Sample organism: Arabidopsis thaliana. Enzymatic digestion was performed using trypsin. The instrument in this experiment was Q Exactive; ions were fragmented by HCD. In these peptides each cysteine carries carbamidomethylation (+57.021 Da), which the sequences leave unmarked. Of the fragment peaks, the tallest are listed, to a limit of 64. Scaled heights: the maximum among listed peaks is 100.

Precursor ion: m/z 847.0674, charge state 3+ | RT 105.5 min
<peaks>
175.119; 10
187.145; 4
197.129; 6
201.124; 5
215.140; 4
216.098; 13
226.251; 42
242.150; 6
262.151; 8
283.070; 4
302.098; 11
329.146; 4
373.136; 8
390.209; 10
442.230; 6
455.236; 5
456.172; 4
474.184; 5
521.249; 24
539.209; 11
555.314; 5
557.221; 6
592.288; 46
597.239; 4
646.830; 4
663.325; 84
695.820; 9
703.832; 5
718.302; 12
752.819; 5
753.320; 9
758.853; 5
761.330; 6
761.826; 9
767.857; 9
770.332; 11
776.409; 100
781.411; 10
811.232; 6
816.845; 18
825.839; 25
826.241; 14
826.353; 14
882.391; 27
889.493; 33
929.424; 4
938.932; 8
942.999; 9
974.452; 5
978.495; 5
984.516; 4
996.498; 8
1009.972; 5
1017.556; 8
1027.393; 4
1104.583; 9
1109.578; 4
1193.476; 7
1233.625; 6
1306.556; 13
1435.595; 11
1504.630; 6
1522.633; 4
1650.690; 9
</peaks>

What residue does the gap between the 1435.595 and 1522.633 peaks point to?
It works out to 87.038, which fits serine (S) (residue mass 87.032).

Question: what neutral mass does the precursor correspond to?
Applying (m/z − 1.00728) × 3 yields 2538.180 Da.

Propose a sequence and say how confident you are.
DGEATT(ph)PPKTDIESQILAAMQSR
Confidence in the match: firm

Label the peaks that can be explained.
776.409 (y7); 663.325 (y6); 592.288 (y5); 889.493 (y8); 882.391 (b16 2+); 521.249 (y4); 816.845 (b15-H2O 2+); 1306.556 (b12); 216.098 (int. SQ); 718.302 (b13 2+); 1435.595 (b13); 302.098 (b3); 175.119 (y1); 390.209 (y3); 942.999 (y17 2+); 1650.690 (b15); 1104.583 (y10); 761.826 (b14 2+); 753.320 (b14-H2O 2+ iso1); 1017.556 (y9); 938.932 (b17 2+); 262.151 (y2); 373.136 (b4); 1193.476 (b11); 1233.625 (y11); 557.221 (b6-H3PO4); 442.230 (int. PKTD); 1504.630 (b14-H2O); 242.150 (int. QI); 974.452 (b18 2+); 752.819 (b14-H2O 2+); 555.314 (int. PKTDI); 1009.972 (b19 2+); 474.184 (b5); 1522.633 (b14); 283.070 (int. TT(ph)); 984.516 (y18-H3PO4 2+); 597.239 (b11 2+); 456.172 (b5-H2O)

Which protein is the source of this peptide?
DNA ligase (At4g08310, Q9SUE9), residues 23 to 45 (shared; other genes: 3).